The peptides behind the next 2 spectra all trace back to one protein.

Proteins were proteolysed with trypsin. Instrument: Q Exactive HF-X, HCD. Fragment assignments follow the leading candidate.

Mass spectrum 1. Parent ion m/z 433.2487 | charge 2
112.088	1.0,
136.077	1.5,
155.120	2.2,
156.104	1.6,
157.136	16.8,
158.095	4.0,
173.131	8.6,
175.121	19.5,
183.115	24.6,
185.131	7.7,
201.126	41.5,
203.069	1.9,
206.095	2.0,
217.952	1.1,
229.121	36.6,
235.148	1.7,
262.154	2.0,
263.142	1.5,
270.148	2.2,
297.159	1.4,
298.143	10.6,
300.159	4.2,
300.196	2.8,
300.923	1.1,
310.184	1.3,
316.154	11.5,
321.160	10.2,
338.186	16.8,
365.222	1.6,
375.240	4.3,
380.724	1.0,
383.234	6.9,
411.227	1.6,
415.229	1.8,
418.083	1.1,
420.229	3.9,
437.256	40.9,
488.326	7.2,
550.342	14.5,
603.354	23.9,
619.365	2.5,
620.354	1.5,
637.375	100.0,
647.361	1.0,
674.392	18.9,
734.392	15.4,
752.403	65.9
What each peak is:
mz,ion
175.121,y1
338.186,y2
437.256,y3
550.342,y4
637.375,y5
752.403,y6
229.121,b2
316.154,b3
158.095,y1-NH3
321.160,y2-NH3
420.229,y3-NH3
619.365,y5-H2O
620.354,y5-NH3
310.184,y5-H2O++
734.392,y6-H2O
298.143,b3-H2O
411.227,b4-H2O
201.126,a2
203.069,int. DS
235.148,int. VY-CO
263.142,int. VY
300.196,int. SLV
112.088,immonium R-NH3
136.077,immonium Y
Best hit: LDSLVYR
Reliability: 99%

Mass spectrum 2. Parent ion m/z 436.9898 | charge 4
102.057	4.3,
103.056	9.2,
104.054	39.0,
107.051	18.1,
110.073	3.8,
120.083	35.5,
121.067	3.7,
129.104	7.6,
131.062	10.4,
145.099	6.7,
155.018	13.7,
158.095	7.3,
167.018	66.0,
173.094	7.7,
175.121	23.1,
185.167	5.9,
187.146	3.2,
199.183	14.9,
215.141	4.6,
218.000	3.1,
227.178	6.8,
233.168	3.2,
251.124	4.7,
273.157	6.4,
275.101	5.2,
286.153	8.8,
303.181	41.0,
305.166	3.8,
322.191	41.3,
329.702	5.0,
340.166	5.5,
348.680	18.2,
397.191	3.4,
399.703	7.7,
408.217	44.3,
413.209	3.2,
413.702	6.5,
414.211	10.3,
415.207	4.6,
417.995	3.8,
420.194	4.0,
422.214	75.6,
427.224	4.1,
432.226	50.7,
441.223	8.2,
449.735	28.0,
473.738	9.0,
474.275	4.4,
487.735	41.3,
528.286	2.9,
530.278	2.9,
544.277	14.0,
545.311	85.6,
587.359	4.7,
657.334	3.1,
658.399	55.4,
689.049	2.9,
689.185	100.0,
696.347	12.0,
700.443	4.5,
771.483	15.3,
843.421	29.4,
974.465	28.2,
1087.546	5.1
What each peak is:
mz,ion
175.121,y1
303.181,y2
432.226,y3
545.311,y4
273.157,y4++
658.399,y5
329.702,y5++
771.483,y6
696.347,b7
348.680,b7++
843.421,b8
422.214,b8++
974.465,b9
487.735,b9++
1087.546,b10
544.277,b10++
158.095,y1-NH3
286.153,y2-NH3
414.211,y3-H2O
528.286,y4-NH3
340.166,b7-NH3++
413.209,b8-H2O++
413.702,b8-NH3++
199.183,int. IL-CO
227.178,int. IL
397.191,int. THGT
420.194,int. GTNF
102.057,immonium E
104.054,immonium M
110.073,immonium H
120.083,immonium F
Best hit: KGTHGTNFMILLEQR
Reliability: 99%

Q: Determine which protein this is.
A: Small ribosomal subunit protein uS4 (rpsD, A0AB35G0T1, Leuconostoc gelidum).

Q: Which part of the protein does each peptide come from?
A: KGTHGTNFMILLEQR (80-94), LDSLVYR (95-101).

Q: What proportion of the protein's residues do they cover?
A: covered=22; length=203 residues; coverage=11%